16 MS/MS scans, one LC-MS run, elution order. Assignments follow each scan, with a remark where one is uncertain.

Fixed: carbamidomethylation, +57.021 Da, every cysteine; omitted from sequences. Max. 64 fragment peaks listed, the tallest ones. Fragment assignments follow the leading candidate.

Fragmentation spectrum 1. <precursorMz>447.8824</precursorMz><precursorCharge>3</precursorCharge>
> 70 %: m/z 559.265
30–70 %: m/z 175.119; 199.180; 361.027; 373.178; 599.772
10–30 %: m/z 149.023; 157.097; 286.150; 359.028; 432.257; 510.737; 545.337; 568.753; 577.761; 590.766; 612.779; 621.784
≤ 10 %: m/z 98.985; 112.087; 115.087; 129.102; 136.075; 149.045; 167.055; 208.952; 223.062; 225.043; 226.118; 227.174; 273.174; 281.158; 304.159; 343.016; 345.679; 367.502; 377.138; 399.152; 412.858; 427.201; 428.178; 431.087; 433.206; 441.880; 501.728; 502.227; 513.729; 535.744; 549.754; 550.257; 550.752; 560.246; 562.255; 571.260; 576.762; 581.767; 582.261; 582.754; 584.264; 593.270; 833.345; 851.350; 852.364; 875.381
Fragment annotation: y1 +R at 175.119, y2 +E at 304.159, y3 +K at 432.257, y4 +L at 545.337, y4++ at 273.174, y10++ at 593.270, y11++ +G at 621.784, b2 +VG at 157.097, b11++ at 584.264, y2-H2O at 286.150, y8-NH3++ at 513.729, y11-H2O++ at 612.779, b4-H2O at 281.158, b10-H2O++ at 510.737, a2 at 129.102, precursor-H2O+++ at 441.880, immonium R-NH3 at 112.087
Candidate: VGAATETELKER with a calcium ion in place of two protons (+37.947 Da); the site is not settled
Certainty: 90%
Precursor neutral mass: 1340.625 Da

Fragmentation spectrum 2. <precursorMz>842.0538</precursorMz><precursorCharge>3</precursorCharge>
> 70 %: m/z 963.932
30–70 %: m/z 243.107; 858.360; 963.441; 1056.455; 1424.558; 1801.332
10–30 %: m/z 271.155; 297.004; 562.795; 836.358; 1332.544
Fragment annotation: y8 at 836.358, y16 at 1424.558, y18++ +YK at 858.360, y20++ +PI at 963.441, y22++ +DA at 1056.455, int(NQ) at 243.107
Candidate: AVNQDAPIYKGN[+0.9840]GGGSSAGSEEAESK
Certainty: 55%
Alternatives: other, probability 45%
Precursor neutral mass: 2523.140 Da

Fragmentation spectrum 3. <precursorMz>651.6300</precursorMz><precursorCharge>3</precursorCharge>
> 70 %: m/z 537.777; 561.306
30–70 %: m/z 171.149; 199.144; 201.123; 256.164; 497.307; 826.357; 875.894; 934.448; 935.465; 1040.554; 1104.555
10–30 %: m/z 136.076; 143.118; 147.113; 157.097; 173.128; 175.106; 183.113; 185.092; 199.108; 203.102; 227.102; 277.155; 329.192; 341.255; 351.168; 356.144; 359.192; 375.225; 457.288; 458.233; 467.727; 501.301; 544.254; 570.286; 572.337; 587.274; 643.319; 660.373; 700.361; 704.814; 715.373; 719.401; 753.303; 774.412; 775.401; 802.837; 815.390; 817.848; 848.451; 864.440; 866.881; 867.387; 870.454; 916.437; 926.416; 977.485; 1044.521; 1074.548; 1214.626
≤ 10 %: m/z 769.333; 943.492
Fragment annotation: y1 +K at 147.113, y3 +PD at 359.192, y5 +PN at 570.286, y12++ at 704.814, y13++ +E at 769.333, y14++ +N at 826.357, y15++ +V at 875.894, y16++ +T at 926.416, b2 +TT at 203.102, y14-NH3++ at 817.848, y15-H2O++ at 866.881, b2-H2O at 185.092, a2 at 175.106, y15-H2O++ isotope at 867.387
Candidate: TTVNEITETNEIPNPDK, carrying a calcium ion in place of two protons (+37.947 Da) at an undetermined site
Certainty: 90%
Precursor neutral mass: 1951.868 Da

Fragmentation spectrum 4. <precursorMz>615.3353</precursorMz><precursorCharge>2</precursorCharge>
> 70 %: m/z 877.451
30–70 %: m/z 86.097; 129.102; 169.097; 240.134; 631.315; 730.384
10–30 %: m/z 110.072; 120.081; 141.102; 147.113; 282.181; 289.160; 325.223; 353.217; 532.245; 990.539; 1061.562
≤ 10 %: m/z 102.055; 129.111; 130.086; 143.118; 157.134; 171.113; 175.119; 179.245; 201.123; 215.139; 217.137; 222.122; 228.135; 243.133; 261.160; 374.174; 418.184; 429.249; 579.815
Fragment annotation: y1 +R at 175.119, y2 +N at 289.160, y4 +QN[+0.9840] at 532.245, y5 +V at 631.315, y6 +V at 730.384, y7 +F at 877.451, y8 +I at 990.539, y9 +A at 1061.562, y10++ +P at 579.815, b2 +AP at 169.097, b3 +A at 240.134, b4 +I at 353.217, b3-H2O at 222.122, a2 at 141.102, a4 at 325.223, int(VQ) at 228.135, int(IF) at 261.160, int(PAI) at 282.181, int(PAIF) at 429.249, immonium L/I at 86.097, immonium F at 120.081
Candidate: APAIFVVQN[+0.9840]NR
Certainty: 80%
Alternatives: APAIFVVQ[+0.9840]NNR, probability 15%
The site of the modification is ambiguous.
Precursor neutral mass: 1228.656 Da

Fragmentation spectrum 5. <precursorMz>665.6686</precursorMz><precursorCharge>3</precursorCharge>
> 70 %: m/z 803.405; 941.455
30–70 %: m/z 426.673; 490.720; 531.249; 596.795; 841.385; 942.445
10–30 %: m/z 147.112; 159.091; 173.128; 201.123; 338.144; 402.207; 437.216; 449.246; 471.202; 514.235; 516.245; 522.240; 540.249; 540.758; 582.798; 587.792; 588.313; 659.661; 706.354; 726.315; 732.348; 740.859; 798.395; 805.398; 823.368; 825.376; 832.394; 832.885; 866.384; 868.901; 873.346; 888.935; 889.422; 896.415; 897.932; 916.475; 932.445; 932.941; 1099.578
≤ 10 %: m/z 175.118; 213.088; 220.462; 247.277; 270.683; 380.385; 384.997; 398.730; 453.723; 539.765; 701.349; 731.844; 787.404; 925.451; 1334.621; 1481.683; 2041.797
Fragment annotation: y1 +K at 147.112, y7 at 706.354, y8 +P at 803.405, y8++ at 402.207, y14++ at 740.859, y16++ +SN at 841.385, y17++ +I at 897.932, y18++ +S at 941.455, b2 +IS at 201.123, b9++ at 490.720, b10++ +V at 540.249, b11++ +L at 596.795, y14-H2O++ at 731.844, y14-NH3++ at 732.348, y16-H2O++ at 832.394, y16-NH3++ at 832.885, y17-H2O++ at 888.935, y17-NH3++ at 889.422, y18-H2O++ at 932.445, y18-NH3++ at 932.941, b10-H2O++ at 531.249, b11-H2O++ at 587.792, a2 at 173.128, precursor-H2O+++ at 659.661, int(PGMNA) at 471.202
Candidate: ISISNPSDKVLPGMNASVK with a calcium ion in place of two protons (+37.947 Da); the site is not settled
Certainty: 90%
Precursor neutral mass: 1993.984 Da

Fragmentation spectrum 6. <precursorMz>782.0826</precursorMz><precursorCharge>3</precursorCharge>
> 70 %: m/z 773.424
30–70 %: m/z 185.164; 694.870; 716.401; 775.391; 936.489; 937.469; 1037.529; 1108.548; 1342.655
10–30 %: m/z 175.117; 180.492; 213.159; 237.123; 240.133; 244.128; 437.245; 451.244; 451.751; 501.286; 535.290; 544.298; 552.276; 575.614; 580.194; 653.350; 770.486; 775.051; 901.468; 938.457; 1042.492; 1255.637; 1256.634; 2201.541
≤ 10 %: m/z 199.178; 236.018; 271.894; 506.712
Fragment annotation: y1 +R at 175.117, y7 at 716.401, y8 +G at 773.424, y9 +Y at 936.489, y10 +T at 1037.529, y12 +FA at 1255.637, y13 +S at 1342.655, b2 +VL at 213.159, b8++ at 451.244, b10++ +VS at 544.298, b12++ +FA at 653.350, b10-H2O++ at 535.290, b13-H2O++ at 694.870, a2 at 185.164, int(GSV) at 244.128, int(LSVH) at 437.245, y12 isotope at 1256.634
Candidate: VLSVHDLHVSFATYGGSVQAVR as its M+2 isotope
Certainty: 90%
Molecular formula: C105H164N30O31
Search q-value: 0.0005
Precursor neutral mass: 2343.226 Da (M+2 peak)

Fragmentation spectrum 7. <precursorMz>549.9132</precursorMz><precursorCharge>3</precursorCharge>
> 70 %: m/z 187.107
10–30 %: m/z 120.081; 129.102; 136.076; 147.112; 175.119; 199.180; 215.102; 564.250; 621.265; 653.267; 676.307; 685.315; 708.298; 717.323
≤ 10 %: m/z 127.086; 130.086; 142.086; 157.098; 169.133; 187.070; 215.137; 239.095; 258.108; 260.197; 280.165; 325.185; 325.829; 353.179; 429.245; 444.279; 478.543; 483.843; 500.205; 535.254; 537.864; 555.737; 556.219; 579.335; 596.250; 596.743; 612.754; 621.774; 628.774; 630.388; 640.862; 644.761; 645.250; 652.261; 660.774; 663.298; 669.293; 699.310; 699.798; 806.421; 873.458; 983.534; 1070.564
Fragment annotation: y1 +K at 147.112, y4 +PAN at 429.245, y10++ at 596.250, y11++ +E at 660.774, y12++ +I at 717.323, y12+++ at 478.543, b2 +DV at 215.102, y1-H2O at 129.102, y1-NH3 at 130.086, y10-CH4SO++ at 564.250, y11-CH4SO++ at 628.774, y11-NH3++ at 652.261, y12-CH4SO++ at 685.315, a2 at 187.107, immonium Y at 136.076
Candidate: DVIEYALTEM[+15.9949]PANK plus a calcium ion in place of two protons (+37.947 Da), site not determined
Certainty: 40%
Alternatives: other, probability 60%
Precursor neutral mass: 1646.718 Da

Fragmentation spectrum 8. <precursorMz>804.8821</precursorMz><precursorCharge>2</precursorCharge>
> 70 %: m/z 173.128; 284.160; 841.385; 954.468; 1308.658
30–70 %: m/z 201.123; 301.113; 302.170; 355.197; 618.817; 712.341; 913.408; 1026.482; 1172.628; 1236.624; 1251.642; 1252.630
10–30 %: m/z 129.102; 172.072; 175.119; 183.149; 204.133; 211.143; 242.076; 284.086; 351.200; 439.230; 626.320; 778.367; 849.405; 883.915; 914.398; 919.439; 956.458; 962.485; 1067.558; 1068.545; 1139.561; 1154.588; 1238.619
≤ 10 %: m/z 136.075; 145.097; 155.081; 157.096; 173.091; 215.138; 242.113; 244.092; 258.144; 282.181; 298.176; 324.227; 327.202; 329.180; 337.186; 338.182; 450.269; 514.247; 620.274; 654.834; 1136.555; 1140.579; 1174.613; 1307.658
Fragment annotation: y1 +R at 175.119, y2 +Y at 338.182, y3 +T at 439.230, y5 +CI at 712.341, y6 +E at 841.385, y7 +I at 954.468, y8 +L at 1067.558, y9 +S at 1154.588, y10 +P at 1251.642, y10++ at 626.320, y11 +G at 1308.658, y11++ at 654.834, b2 +NG at 172.072, b3 +E at 301.113, b3-NH3 at 284.086, int(GPS) at 242.113, int(GEG) at 244.092, int(PSL) at 298.176, int(GPSL) at 355.197, immonium Y at 136.075
Candidate: NGEGPSLIECITYR
Certainty: 90%
Molecular formula: C68H109N19O24S
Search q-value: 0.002
Precursor neutral mass: 1607.750 Da

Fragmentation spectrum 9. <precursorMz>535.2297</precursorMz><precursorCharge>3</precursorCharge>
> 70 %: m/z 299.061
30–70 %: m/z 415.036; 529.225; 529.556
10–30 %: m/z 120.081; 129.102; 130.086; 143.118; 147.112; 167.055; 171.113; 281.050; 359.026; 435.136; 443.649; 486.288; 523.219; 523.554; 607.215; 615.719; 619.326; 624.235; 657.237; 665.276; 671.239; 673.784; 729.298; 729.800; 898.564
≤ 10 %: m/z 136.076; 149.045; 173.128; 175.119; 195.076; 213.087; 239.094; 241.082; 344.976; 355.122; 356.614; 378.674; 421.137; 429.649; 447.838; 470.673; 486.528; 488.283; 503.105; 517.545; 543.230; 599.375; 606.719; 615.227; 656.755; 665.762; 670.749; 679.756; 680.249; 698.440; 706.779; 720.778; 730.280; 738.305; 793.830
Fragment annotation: y1 +K at 147.112, y4 +NQV at 488.283, y5 +M at 619.326, y9++ at 543.230, y11++ +NF at 673.784, y12++ +E at 738.305, y1-H2O at 129.102, y1-NH3 at 130.086, y11-NH3++ at 665.276, y12-H2O++ at 729.298, y12-NH3++ at 729.800, b2-NH3 at 241.082, b3-NH3 at 355.122, precursor-H2O+++ at 529.225, precursor-NH3+++ at 529.556, immonium F at 120.081
Candidate: QENFAEEVMNQVK plus a calcium ion in place of two protons (+37.947 Da), site not determined
Certainty: 90%
Precursor neutral mass: 1602.667 Da

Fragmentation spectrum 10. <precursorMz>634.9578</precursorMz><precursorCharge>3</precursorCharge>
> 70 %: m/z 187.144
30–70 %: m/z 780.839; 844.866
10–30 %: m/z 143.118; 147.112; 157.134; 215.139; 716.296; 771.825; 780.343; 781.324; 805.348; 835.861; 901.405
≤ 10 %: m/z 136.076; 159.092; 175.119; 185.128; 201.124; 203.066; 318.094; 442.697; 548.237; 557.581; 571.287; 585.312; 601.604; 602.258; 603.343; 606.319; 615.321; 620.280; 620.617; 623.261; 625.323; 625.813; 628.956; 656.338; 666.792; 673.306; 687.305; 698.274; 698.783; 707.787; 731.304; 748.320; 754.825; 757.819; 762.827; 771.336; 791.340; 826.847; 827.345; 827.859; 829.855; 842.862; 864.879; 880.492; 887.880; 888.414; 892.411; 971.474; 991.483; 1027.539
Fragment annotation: y1 +K at 147.112, y4 +YNF at 571.287, y10++ at 602.258, y12++ +AV at 687.305, y13++ +W at 780.343, y14++ +E at 844.866, y15++ +L at 901.405, b2 +TL at 215.139, b9 at 971.474, y13-H2O++ at 771.336, y13-NH3++ at 771.825, y14-H2O++ at 835.861, y15-H2O++ at 892.411, a2 at 187.144, precursor-H2O+++ at 628.956, immonium Y at 136.076, immonium W at 159.092, y13++ isotope at 780.839
Candidate: TLEWAVSSPPPEYNFK with a calcium ion in place of two protons (+37.947 Da) (unlocalised)
Certainty: 90%
Precursor neutral mass: 1901.852 Da

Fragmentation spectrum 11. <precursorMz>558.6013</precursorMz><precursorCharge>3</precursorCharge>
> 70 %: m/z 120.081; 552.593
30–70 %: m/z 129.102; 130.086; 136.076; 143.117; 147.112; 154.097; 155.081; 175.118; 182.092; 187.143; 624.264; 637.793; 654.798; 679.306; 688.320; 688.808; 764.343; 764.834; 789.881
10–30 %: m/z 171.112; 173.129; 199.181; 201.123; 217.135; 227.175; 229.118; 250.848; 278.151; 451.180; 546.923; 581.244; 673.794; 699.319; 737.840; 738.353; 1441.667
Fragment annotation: y1 +K at 147.112, y2 +M at 278.151, y9++ at 581.244, y10++ +I at 637.793, y11++ +T at 688.320, y12++ +V at 737.840, y1-H2O at 129.102, y1-NH3 at 130.086, y11-H2O++ at 679.306, y13-H2O++ at 764.343, b2-H2O at 182.092, precursor-H2O+++ at 552.593, immonium F at 120.081
Candidate: QAVTIIEEQFQAMK with a calcium ion in place of two protons (+37.947 Da); the site is not settled
Certainty: 40%
Alternatives: other, probability 60%
Precursor neutral mass: 1672.782 Da

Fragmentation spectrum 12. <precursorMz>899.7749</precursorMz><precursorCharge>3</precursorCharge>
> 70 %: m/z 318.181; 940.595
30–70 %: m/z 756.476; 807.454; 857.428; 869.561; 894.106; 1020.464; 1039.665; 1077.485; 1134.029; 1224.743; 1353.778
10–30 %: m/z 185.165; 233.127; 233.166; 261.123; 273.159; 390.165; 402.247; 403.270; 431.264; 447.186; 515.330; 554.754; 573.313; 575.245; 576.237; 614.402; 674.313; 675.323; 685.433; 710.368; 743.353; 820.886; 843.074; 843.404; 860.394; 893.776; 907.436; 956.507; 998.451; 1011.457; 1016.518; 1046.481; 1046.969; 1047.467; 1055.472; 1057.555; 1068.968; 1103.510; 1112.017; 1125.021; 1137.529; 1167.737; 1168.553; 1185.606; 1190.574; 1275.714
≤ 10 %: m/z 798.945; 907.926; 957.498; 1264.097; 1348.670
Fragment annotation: y5 at 573.313, y6 +H at 710.368, y7 +F at 857.428, y8 +V at 956.507, y9 +T at 1057.555, y10 +Q at 1185.606, y11 +Y at 1348.670, y17++ at 1020.464, y18++ +N at 1077.485, y19++ +I at 1134.029, y20++ +I at 1190.574, y21++ +F at 1264.097, y21+++ at 843.074, b3 +GLF at 318.181, b4 +I at 431.264, y17-H2O++ at 1011.457, y18-NH3++ at 1068.968, y19-H2O++ at 1125.021, b20-NH3++ at 1168.553, a4 at 403.270, precursor-H2O+++ at 893.776, precursor-NH3+++ at 894.106, y21+++ isotope at 843.404
Candidate: GLFIINPEGELQYQTVFHNNIGR with a calcium ion in place of two protons (+37.947 Da) (unlocalised)
Certainty: 90%
Precursor neutral mass: 2696.303 Da

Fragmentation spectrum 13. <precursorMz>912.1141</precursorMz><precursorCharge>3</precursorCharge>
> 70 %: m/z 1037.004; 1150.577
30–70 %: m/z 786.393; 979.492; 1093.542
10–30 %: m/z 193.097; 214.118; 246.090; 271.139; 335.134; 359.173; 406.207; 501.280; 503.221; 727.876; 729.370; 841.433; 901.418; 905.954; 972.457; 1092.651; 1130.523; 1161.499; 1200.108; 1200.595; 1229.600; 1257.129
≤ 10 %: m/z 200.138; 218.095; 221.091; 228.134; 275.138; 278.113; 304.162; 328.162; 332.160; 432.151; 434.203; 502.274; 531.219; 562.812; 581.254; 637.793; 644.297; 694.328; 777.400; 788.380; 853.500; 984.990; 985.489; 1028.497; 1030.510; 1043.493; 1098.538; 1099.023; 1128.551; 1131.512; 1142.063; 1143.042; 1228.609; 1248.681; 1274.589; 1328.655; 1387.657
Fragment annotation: y7 at 853.500, y9++ +RD at 562.812, y13++ at 727.876, y14++ +V at 777.400, y15++ +Q at 841.433, y16++ +E at 905.954, y17++ +F at 979.492, y18++ +D at 1037.004, y19++ +I at 1093.542, y20++ +N at 1150.577, y21++ +V at 1200.108, y22++ +G at 1228.609, y23++ +G at 1257.129, b2 +GY at 221.091, b3 +G at 278.113, b4 +G at 335.134, b5 +V at 434.203, y18-NH3++ at 1028.497, y20-NH3++ at 1142.063, b6-NH3 at 531.219, b7-NH3 at 644.297, a2 at 193.097, a5 at 406.207, int(NI-CO) at 200.138, int(VN) at 214.118, int(NI) at 228.134, int(GVN) at 271.139, int(GGVN) at 328.162
Candidate: GYGGVNIDFEQVSAGDRDLFTGFLR as its M+1 isotope
Certainty: 99%
Molecular formula: C122H181N33O39
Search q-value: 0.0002
Precursor neutral mass: 2733.320 Da (M+1 peak)

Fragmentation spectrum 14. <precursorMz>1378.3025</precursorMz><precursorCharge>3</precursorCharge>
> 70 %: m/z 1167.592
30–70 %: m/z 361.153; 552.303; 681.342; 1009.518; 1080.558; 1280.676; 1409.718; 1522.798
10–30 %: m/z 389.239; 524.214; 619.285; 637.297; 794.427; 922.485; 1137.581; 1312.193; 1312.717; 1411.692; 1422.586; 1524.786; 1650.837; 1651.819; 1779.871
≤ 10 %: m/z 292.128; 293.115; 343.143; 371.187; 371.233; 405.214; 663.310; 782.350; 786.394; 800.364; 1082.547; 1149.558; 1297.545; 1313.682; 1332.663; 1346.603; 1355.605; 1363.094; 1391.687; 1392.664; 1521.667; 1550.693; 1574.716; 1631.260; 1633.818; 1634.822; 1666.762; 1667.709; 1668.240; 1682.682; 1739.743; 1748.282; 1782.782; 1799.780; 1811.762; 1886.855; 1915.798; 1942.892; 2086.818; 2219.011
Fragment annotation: y3 +ELK at 389.239, y4 +Y at 552.303, y5 +E at 681.342, y6 +I at 794.427, y7 +Q at 922.485, y8 +S at 1009.518, y9 +A at 1080.558, y10 +S at 1167.592, y11 +L at 1280.676, y12 +E at 1409.718, y13 +L at 1522.798, y14 +Q at 1650.837, y15 +E at 1779.871, y28++ at 1631.260, y29++ +A at 1666.762, y30++ +Y at 1748.282, b3 +TMQ at 361.153, b4 +Y at 524.214, b5 +L at 637.297, b6 +Y at 800.364, b12 at 1422.586, b13 +V at 1521.667, b15 +FM at 1799.780, y3-H2O at 371.233, y10-H2O at 1149.558, y12-H2O at 1391.687, y12-NH3 at 1392.664, y14-NH3 at 1633.818, b3-H2O at 343.143, b5-H2O at 619.285, b6-H2O at 782.350, b15-NH3 at 1782.782, int(QY) at 292.128, int(YE) at 293.115, int(QYL) at 405.214, y14-NH3 isotope at 1634.822
Candidate: TMQYLYANGDQHVFMDTSSYEQLELSASQIEYELK as its M+1 isotope
Certainty: 99%
Molecular formula: C182H271N43O63S2
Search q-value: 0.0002
Precursor neutral mass: 4131.886 Da (M+1 peak)

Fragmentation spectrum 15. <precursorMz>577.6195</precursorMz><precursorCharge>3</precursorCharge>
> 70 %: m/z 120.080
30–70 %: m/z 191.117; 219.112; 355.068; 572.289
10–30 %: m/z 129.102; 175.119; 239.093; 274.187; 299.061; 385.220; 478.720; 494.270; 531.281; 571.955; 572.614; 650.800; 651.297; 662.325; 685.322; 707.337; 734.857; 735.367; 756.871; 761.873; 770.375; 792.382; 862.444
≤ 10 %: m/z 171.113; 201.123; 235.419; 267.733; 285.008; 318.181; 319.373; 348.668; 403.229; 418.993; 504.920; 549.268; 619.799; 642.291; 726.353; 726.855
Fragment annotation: y1 +R at 175.119, y2 +V at 274.187, y3 +E at 403.229, y4 +Q at 531.281, y5 +M at 662.325, y7 +SL at 862.444, y11++ at 650.800, y12++ +L at 707.337, y13++ +V at 756.871, y13+++ at 504.920, y14++ +A at 792.382, b2 +FA at 219.112, b3 +V at 318.181, y3-H2O at 385.220, y11-NH3++ at 642.291, a2 at 191.117, int(AV) at 171.113, int(SL) at 201.123, immonium F at 120.080, y11++ isotope at 651.297
Candidate: FAVLGLTESLMQEVR with a calcium ion in place of two protons (+37.947 Da); the site is not settled
Certainty: 90%
Precursor neutral mass: 1729.837 Da

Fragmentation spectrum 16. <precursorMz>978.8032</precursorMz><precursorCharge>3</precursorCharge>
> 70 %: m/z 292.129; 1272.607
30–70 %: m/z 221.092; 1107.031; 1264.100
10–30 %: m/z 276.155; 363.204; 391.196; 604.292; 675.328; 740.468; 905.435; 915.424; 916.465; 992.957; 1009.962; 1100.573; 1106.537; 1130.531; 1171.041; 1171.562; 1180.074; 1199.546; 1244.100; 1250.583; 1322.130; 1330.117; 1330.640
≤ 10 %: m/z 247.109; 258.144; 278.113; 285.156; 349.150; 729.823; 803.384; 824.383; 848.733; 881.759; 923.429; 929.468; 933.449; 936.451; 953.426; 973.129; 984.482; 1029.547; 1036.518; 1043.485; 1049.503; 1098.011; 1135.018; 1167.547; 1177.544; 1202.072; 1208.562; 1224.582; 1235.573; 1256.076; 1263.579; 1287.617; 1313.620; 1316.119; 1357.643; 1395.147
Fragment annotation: y2 +EK at 276.155, y5 +AQE at 604.292, y6 +A at 675.328, y7 +Q at 803.384, y8 +L at 916.465, y9 +I at 1029.547, y10 +A at 1100.573, y17++ at 992.957, y18++ +L at 1049.503, y19++ +N at 1106.537, y20++ +F at 1180.074, y21++ +Q at 1244.100, y22++ +G at 1272.607, y23++ +V at 1322.130, y23+++ at 881.759, y24++ +A at 1357.643, y24+++ at 905.435, b2 +GY at 221.092, b3 +A at 292.129, b4 +V at 391.196, y2-H2O at 258.144, y19-NH3++ at 1098.011, y20-H2O++ at 1171.041, y20-NH3++ at 1171.562, y21-NH3++ at 1235.573, y22-H2O++ at 1263.579, y22-NH3++ at 1264.100, y23-NH3++ at 1313.620, b9-NH3 at 933.449, a4 at 363.204, precursor-NH3+++ at 973.129, int(VGQ) at 285.156, y19++ isotope at 1107.031
Candidate: GYAVGQFNLNNLEFTQAILQAAQEEK, carrying a calcium ion in place of two protons (+37.947 Da) at an undetermined site
Certainty: 90%
Precursor neutral mass: 2933.388 Da

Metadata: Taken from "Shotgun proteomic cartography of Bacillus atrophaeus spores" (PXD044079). In terms of species, the sample is from Bacillus atrophaeus ATCC 9372. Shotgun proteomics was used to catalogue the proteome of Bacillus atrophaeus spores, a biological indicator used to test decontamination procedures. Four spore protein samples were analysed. Recorded for this sample: strain: ATCC 9372; material: spores; extract: SDS-PAGE single band, trypsin digest. Enzyme used for proteolysis: trypsin. Spectra from Q Exactive HF.